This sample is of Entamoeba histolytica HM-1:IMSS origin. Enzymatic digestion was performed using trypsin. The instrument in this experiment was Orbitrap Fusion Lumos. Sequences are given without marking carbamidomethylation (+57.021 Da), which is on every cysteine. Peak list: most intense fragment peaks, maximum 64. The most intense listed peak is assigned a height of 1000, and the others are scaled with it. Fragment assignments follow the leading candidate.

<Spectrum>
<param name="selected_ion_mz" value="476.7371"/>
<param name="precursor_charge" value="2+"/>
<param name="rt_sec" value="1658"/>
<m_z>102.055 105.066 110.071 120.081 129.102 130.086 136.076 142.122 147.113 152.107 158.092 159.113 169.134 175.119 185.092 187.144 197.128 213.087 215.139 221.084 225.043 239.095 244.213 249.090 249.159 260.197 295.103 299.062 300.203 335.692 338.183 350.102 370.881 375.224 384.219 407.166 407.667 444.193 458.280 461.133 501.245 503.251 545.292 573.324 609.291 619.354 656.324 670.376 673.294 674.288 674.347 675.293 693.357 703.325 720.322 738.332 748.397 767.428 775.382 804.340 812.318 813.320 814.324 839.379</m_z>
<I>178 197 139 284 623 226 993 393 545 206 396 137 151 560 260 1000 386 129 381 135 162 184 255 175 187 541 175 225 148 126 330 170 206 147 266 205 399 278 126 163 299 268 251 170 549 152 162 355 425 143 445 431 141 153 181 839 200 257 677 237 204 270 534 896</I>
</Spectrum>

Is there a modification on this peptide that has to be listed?
Modified: yes (oxidation on M5).

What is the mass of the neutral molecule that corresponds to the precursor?
Evaluating 2 × (m/z − 1.00728) gives 951.460 Da.

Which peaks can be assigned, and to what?
y_1 +K (147.113) | y_2 +L (260.197) | y_3 +D (375.224) | y_5 +SM[Oxidation] (609.291) | y_6 +E (738.332) | y_7 +T (839.379) | b_2 +LT (215.139) | y_1-H2O (129.102) | y_1-NH3 (130.086) | y_5-CH4SO (545.292) | y_6-H2O (720.322) | y_7-CH4SO (775.382) | b_2-H2O (197.128) | a_2 (187.144) | int SM[Oxidation]D (350.102) | imm. E (102.055)

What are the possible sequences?
1. LTESM[Oxidation]DLK (99%)